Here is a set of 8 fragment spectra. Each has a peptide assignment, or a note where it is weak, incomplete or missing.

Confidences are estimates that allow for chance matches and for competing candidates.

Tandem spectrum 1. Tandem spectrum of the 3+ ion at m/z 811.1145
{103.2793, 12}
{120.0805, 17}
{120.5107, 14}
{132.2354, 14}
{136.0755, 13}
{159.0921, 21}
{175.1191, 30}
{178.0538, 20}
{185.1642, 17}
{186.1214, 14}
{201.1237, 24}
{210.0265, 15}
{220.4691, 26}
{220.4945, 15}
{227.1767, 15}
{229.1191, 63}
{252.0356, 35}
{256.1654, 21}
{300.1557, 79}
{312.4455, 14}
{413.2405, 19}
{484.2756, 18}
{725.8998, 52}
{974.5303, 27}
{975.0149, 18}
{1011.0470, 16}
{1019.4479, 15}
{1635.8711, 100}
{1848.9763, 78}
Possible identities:
- VEALAVNVGQPGEPVTLSIRPER (highly likely, 90%)
Modifications: none; Measured neutral mass: 2430.322 Da
Explained peaks: 175.1191 (y1) | 725.8998 (y13++) | 1635.8711 (y15) | 1848.9763 (y17) | 974.5303 (y18++) | 229.1191 (b2) | 300.1557 (b3) | 413.2405 (b4) | 484.2756 (b5) | 201.1237 (a2) | 256.1654 (internal ALA)

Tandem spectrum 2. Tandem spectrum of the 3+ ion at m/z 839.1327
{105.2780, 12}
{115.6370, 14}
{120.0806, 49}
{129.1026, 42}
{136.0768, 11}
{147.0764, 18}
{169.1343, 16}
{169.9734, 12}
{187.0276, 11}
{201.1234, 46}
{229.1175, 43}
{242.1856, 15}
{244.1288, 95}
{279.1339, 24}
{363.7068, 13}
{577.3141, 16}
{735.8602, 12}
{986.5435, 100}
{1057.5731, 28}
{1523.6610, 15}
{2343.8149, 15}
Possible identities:
- VTLSASDRLSVEAPLITSNLGGASR isolated at M+1 (about even, 45%)
- VETGVLKPGMVVTFAPVNVTTEVK (less likely, 20%)
The fragments do not clearly separate these candidates.
Measured neutral mass: 2514.376 Da (M+1 peak)
Explained peaks (first sequence): 1057.5731 (y21++) | 201.1234 (b2)

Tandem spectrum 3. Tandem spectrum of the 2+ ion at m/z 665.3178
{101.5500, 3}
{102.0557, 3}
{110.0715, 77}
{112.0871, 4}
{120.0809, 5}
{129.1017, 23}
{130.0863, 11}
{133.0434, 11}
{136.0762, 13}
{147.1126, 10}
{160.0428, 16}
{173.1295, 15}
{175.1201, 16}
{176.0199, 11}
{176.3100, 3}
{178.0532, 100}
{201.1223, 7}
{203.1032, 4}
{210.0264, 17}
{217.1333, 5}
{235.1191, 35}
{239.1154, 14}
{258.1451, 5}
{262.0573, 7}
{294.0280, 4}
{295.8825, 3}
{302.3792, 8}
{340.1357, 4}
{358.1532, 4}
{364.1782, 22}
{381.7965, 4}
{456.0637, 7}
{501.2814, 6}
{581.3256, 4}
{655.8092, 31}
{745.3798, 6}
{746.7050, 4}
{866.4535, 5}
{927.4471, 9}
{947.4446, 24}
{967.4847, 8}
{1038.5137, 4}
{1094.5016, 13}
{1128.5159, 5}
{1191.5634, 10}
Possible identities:
- HPFSDIEQAER isolated at M+1 (almost certain, 99%)
Modifications: none; Measured neutral mass: 1328.621 Da (M+1 peak)
Explained peaks: 175.1201 (y1) | 745.3798 (y6) | 947.4446 (y8) | 1094.5016 (y9) | 1191.5634 (y10) | 235.1191 (b2) | 364.1782 (b3-H2O) | 655.8092 (precursor-H2O++) | 102.0557 (Imm-E) | 110.0715 (Imm-H) | 112.0871 (Imm-R-NH3) | 120.0809 (Imm-F)

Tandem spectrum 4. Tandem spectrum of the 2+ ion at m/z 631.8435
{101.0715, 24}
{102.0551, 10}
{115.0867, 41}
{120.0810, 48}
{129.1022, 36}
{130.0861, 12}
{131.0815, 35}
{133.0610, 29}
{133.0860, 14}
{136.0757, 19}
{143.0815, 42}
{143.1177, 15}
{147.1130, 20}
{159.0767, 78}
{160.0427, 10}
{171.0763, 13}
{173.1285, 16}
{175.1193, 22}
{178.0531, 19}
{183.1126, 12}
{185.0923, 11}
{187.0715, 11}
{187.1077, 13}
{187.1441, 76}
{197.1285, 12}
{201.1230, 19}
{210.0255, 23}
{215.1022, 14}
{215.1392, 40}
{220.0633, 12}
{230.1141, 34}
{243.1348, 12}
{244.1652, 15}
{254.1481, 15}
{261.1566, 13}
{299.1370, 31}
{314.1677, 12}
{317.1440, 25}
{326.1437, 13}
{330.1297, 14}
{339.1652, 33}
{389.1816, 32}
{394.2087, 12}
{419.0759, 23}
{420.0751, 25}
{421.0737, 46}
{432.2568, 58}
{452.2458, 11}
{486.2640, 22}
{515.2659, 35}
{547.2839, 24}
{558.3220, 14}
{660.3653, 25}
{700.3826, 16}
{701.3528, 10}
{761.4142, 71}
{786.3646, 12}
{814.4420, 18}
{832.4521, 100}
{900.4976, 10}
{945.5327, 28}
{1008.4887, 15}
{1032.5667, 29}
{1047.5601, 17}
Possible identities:
- SAASLATLDGSLR isolated at M+1 (almost certain, 99%)
Modifications: none; Measured neutral mass: 1261.672 Da (M+1 peak)
Explained peaks: 175.1193 (y1) | 432.2568 (y4) | 547.2839 (y5) | 660.3653 (y6) | 761.4142 (y7) | 832.4521 (y8) | 945.5327 (y9) | 1032.5667 (y10) | 159.0767 (b2) | 230.1141 (b3) | 317.1440 (b4) | 814.4420 (y8-H2O) | 299.1370 (b4-H2O) | 131.0815 (a2)

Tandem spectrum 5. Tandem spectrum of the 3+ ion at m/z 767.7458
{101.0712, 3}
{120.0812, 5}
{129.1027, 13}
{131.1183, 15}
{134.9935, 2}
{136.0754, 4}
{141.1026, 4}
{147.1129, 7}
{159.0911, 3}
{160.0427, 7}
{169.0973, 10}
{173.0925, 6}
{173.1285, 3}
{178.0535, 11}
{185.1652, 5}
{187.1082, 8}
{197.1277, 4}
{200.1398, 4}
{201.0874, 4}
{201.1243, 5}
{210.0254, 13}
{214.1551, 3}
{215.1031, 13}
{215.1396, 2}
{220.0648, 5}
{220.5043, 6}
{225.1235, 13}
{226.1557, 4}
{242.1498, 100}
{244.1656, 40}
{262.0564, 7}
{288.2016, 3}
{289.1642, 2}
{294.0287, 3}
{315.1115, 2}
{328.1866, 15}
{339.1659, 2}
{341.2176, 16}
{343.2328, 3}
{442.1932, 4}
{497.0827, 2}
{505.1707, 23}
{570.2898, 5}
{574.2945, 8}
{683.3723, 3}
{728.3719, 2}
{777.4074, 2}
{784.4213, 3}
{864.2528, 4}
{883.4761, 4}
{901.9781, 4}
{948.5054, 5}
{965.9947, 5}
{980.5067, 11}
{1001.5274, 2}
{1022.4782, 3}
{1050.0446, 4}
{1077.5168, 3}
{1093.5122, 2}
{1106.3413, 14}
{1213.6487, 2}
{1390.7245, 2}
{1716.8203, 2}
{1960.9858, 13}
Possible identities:
- IQVPATGDKITVNADM[+15.9949]SLSVPK isolated at M+1 (highly likely, 90%)
Modifications: oxidation on M16; Measured neutral mass: 2300.216 Da (M+1 peak)
Explained peaks: 147.1129 (y1) | 244.1656 (y2) | 343.2328 (y3) | 1077.5168 (y10) | 1390.7245 (y13) | 980.5067 (y19++) | 242.1498 (b2) | 341.2176 (b3) | 129.1027 (y1-H2O) | 226.1557 (y2-H2O) | 1213.6487 (y12-CH4SO) | 948.5054 (y19-CH4SO++) | 225.1235 (b2-NH3) | 214.1551 (a2) | 442.1932 (internal PATGD) | 570.2898 (internal PATGDK) | 101.0712 (Imm-Q)

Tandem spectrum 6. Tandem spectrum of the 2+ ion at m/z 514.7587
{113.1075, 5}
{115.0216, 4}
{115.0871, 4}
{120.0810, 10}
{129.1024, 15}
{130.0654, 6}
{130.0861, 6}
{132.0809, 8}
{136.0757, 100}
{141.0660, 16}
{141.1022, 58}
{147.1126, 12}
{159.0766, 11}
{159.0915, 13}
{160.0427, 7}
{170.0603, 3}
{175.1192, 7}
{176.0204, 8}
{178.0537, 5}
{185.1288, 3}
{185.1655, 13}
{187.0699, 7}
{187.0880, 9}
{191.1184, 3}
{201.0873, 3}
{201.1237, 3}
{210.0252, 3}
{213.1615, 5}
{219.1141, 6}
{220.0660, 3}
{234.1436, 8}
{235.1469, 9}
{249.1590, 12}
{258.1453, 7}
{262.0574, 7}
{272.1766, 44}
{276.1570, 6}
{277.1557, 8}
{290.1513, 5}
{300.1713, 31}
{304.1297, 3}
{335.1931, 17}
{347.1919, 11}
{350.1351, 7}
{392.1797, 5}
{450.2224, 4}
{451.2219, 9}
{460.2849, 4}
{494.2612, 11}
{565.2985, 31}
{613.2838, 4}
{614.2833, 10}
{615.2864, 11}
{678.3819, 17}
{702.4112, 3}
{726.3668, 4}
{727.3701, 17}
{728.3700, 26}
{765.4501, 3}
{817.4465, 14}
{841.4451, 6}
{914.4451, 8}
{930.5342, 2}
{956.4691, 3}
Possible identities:
- ADYLAFAEK isolated at M+1 (almost certain, 99%)
Modifications: none; Measured neutral mass: 1027.503 Da (M+1 peak)
Explained peaks: 147.1126 (y1) | 276.1570 (y2) | 347.1919 (y3) | 494.2612 (y4) | 565.2985 (y5) | 678.3819 (y6) | 841.4451 (y7) | 956.4691 (y8) | 187.0699 (b2) | 350.1351 (b3) | 129.1024 (y1-H2O) | 130.0861 (y1-NH3) | 258.1453 (y2-H2O) | 159.0766 (a2) | 290.1513 (internal AFA) | 392.1797 (internal DYL) | 120.0810 (Imm-F) | 136.0757 (Imm-Y)

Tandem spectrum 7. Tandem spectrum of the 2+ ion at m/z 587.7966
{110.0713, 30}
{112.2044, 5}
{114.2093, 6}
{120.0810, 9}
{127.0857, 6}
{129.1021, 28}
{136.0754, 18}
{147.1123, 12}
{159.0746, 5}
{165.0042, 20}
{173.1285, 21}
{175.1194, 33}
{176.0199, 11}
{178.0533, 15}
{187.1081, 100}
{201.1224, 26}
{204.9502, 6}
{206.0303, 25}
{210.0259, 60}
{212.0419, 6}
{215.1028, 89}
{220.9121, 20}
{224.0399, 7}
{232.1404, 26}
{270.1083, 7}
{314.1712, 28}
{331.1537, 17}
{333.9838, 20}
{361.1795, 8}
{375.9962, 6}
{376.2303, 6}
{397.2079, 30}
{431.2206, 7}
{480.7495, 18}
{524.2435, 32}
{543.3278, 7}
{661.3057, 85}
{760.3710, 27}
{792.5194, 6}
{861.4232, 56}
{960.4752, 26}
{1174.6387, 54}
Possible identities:
- DVVTVHYEGR (almost certain, 99%)
Modifications: none; Measured neutral mass: 1173.579 Da
Explained peaks: 175.1194 (y1) | 232.1404 (y2) | 361.1795 (y3) | 524.2435 (y4) | 661.3057 (y5) | 331.1537 (y5++) | 760.3710 (y6) | 861.4232 (y7) | 431.2206 (y7++) | 480.7495 (y8++) | 215.1028 (b2) | 314.1712 (b3) | 397.2079 (b4-H2O) | 187.1081 (a2) | 173.1285 (internal VT-CO) | 201.1224 (internal VT) | 110.0713 (Imm-H) | 136.0754 (Imm-Y)

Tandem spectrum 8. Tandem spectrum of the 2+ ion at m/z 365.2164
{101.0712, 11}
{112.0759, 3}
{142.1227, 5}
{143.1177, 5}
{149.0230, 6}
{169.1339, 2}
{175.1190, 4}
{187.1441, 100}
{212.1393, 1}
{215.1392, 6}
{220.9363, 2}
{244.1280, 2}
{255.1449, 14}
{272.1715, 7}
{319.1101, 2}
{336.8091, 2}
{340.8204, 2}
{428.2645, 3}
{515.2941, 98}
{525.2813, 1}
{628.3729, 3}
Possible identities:
- TISPGVR (highly likely, 95%)
Modifications: none; Measured neutral mass: 728.418 Da
Explained peaks: 175.1190 (y1) | 428.2645 (y4) | 515.2941 (y5) | 628.3729 (y6) | 215.1392 (b2) | 187.1441 (a2)

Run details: Proteins were digested with trypsin. The peptides were measured on Orbitrap Fusion. Where isotope peaks gave a fragment's charge, it was converted to its singly charged m/z.